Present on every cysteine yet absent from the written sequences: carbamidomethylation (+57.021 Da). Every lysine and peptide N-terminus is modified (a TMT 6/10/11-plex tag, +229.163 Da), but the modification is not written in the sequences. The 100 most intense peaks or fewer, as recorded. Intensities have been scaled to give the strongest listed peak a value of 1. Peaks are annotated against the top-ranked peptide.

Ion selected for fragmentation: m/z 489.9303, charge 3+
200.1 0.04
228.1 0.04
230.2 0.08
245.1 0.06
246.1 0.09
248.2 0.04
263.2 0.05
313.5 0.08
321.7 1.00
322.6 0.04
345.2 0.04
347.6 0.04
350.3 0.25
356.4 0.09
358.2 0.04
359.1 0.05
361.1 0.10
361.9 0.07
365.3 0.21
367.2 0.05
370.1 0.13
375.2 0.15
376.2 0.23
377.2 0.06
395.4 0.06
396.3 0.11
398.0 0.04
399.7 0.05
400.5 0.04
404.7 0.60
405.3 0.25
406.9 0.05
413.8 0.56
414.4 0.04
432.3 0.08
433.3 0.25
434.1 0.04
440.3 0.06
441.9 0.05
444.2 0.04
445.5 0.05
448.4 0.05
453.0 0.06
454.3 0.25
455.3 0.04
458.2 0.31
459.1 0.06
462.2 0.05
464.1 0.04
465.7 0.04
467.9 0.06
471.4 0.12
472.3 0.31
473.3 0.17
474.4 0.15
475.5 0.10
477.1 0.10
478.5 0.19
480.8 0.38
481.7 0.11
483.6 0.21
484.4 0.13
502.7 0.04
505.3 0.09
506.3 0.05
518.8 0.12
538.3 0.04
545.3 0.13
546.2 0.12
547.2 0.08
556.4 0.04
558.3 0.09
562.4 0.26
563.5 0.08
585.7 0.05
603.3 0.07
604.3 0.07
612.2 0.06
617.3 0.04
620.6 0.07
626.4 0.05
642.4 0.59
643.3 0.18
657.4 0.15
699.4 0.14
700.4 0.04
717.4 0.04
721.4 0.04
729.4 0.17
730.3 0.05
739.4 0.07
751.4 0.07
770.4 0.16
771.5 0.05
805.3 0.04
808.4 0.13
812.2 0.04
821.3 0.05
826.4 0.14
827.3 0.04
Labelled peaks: [(246.1, "y2"), (321.7, "y6++"), (365.3, "y7++"), (367.2, "b1"), (375.2, "y3"), (404.7, "b6-H2O++"), (413.8, "b6++"), (454.3, "a2"), (545.3, "y5"), (626.4, "b4"), (642.4, "y6"), (643.3, "y6 M+1"), (729.4, "y7"), (730.3, "y7 M+1"), (739.4, "b5"), (826.4, "b6"), (827.3, "b6 M+1")]
Peptide: HN(deam)GSLSPGLEAR
Conf.: 90%
Theoretical neutral mass: 1466.7680 Da | Error: +0.7 ppm | Explained intensity: 36% | Cleavages seen: 7 of 11 | Source protein: 182 kDa tankyrase-1-binding protein (TNKS1BP1, Q9C0C2) | Residues: 1380-1391 | Organism: Homo sapiens | Measured neutral mass: 1466.769 Da | Residues the ladder does not order: N2-S4, G8-L9, A11-R12

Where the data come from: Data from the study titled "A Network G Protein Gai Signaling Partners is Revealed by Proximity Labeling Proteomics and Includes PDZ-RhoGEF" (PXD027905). Sample origin: Homo sapiens. Proteolysis was carried out with trypsin. Fragmentation: CID; instrument: Orbitrap Fusion. Low-resolution MS/MS; allow 0.5 m/z on fragment masses.